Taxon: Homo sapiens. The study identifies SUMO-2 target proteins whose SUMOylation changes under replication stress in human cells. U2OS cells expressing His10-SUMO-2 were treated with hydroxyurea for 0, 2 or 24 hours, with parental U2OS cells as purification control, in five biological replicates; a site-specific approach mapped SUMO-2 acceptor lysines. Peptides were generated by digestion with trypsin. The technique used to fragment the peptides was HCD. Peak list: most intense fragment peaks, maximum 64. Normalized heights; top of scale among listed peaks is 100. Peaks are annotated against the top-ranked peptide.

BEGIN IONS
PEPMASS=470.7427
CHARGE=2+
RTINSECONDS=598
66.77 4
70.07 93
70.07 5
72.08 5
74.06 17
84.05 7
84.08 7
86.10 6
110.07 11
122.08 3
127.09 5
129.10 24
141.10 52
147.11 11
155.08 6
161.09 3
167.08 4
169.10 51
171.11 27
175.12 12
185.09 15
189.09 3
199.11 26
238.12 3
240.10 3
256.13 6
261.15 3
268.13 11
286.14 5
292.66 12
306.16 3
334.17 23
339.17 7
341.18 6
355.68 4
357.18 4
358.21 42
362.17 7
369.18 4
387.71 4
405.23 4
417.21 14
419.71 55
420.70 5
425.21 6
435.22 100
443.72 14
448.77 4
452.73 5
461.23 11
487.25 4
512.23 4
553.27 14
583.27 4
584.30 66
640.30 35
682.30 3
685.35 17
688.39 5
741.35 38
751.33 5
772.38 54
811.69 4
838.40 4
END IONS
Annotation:
ion	m/z
y1 +K	147.11
y2 +N	261.15
y3 +P	358.21
y4 +E	487.25
y5 +P	584.30
y5++	292.66
y6 +T	685.35
y7 +S	772.38
y8++ +P	435.22
b2 +AP	169.10
b3 +S	256.13
b4 +T	357.18
b6 +PE	583.27
y1-H2O	129.10
y3-NH3	341.18
y6-H2O++	334.17
b3-H2O	238.12
b4-H2O	339.17
a2	141.10
int. ST-CO	161.09
int. PS-H2O	167.08
int. TP-CO	171.11
int. PS	185.09
int. ST	189.09
int. TP	199.11
int. PST-H2O	268.13
int. PST	286.14
int. PSTPE	512.23
imm. P	70.07
imm. T	74.06
imm. E-H2O	84.05
imm. K-NH3	84.08
ID: APSTPEPNK (99%)
PTMs: none
Elemental formula: C40H65N11O15
Monoisotopic mass: 939.4662 Da
Cleavages seen: 8 of 8
Taxon: Homo sapiens
Observed mass: 939.471 Da
Residues whose order the peaks leave open: none